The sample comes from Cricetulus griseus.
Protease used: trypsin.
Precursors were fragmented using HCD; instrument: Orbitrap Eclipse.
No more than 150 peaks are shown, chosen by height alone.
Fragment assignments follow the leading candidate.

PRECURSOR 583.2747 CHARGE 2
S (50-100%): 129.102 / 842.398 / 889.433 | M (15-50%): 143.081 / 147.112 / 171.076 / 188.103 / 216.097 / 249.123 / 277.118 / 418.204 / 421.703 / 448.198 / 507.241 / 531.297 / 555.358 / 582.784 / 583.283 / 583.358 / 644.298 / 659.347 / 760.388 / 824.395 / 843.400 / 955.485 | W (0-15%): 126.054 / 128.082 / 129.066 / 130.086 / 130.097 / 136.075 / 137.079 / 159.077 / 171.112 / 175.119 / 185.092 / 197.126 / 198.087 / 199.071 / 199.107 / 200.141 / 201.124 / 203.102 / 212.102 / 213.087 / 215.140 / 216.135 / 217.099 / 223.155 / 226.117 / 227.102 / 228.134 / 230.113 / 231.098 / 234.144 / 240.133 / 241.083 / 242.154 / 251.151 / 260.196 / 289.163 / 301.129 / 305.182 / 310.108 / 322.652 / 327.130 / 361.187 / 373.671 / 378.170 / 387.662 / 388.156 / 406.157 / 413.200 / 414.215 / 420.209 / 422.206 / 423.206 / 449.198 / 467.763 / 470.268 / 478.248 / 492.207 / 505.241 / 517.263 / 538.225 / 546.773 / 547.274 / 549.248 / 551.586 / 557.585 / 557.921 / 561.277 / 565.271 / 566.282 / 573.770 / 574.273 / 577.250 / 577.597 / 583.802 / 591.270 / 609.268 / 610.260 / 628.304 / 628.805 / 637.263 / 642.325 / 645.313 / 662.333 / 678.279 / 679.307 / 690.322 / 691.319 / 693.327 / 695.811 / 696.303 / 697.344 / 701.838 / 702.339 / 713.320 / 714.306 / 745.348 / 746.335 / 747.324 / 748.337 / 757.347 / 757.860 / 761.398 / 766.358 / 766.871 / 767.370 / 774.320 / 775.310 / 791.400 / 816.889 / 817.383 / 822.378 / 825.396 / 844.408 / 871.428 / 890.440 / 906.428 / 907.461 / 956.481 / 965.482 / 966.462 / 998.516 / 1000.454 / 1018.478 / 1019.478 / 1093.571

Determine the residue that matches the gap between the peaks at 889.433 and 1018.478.
For a gap of 129.045, the match is glutamate (E), with residue mass 129.043.

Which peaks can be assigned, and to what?
175.119 is y1; 361.187 is y3; 418.204 is y4; 531.297 is y5; 659.347 is y6; 760.388 is y7; 889.433 is y8; 1018.478 is y9; 277.118 is b2; 406.157 is b3; 642.325 is y6-NH3; 871.428 is y8-H2O; 1000.454 is y9-H2O; 388.156 is b3-H2O; 249.123 is a2; 378.170 is a3; 574.273 is precursor-H2O²⁺; 228.134 is internal-IGG; 761.398 is y7 isotope; 890.440 is y8 isotope; 1019.478 is y9 isotope

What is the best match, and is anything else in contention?
FEETQIGGER (0.99)

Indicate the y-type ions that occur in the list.
y1, y3, y4, y5, y6, y7, y8 and y9.

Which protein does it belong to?
T-complex protein 1 subunit eta (Cct7, A0A8C2LPX1), residues 348 to 357 (other genes whose proteins hold it: 1).

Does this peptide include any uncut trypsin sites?
None present.

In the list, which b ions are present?
b2 and b3.